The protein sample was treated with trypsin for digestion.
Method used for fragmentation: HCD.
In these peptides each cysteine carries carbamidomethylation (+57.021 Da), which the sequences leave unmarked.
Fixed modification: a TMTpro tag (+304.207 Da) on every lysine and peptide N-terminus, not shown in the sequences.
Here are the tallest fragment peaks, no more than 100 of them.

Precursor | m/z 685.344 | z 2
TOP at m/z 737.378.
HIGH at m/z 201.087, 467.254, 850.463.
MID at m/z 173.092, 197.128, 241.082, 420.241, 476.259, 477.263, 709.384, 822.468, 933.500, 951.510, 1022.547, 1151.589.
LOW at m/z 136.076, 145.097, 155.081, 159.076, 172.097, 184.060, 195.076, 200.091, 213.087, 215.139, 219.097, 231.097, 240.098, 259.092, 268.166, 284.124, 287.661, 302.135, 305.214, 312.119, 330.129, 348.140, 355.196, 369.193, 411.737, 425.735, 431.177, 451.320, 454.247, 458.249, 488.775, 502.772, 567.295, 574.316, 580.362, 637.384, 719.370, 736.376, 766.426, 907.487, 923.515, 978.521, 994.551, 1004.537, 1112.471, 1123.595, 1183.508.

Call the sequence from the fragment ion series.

From precursor m/z 685.344 and charge 2+, the neutral mass comes to 1368.673 Da.

b series, read from the N-terminus, starting from a proton (1.007):
b1 420.241: +419.234 = D with the terminal +304.21
b2 477.263: +57.022 = G
b3 574.316: +97.053 = P
b4 737.378: +163.062 = Y
b5 850.463: +113.085 = L/I
b6 951.510: +101.047 = T
b7 1022.547: +71.037 = A
b8 1151.589: +129.042 = E
From the final b ion to the full peptide (MH+, water subtracted): 200.08 = a gap that may be A + E (this step gives no order)

The steps fix DGPYLTAE<gap 200.08>, where a mass stands for residues that they leave open. Leu and Ile weigh the same, so both are written L.

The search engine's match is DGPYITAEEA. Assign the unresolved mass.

The gap of 200.08 is EA, calculated 200.080.
The whole peptide comes to 1368.673 Da, against 1368.673 measured.

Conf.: 99%
Peak identities: y(2)+ at 219.097 | y(3)+ at 348.140 | b(1)+ at 420.241 | b(2)+ at 477.263 | b(3)+ at 574.316 | b(4)+ at 737.378 | b(5)+ at 850.463 | b(6)+ at 951.510 | b(7)+ at 1022.547 | b(8)+ at 1151.589 | y(2)-H2O+ at 201.087 | y(3)-H2O+ at 330.129 | b(4)-H2O+ at 719.370 | b(6)-H2O+ at 933.500 | b(7)-H2O+ at 1004.537 | a(4)+ at 709.384 | a(5)+ at 822.468 | a(6)+ at 923.515 | a(7)+ at 994.551 | a(8)+ at 1123.595 | internal-TA-CO at 145.097 | internal-GP at 155.081 | internal-TA at 173.092 | internal-IT-H2O at 197.128 | internal-IT at 215.139 | internal-EE-CO at 231.097 | internal-EE-H2O at 241.082 | internal-EE at 259.092 | internal-TAE-H2O at 284.124 | internal-TAE at 302.135 | internal-TAEE at 431.177 | Imm-Y at 136.076 | tag ion at 305.214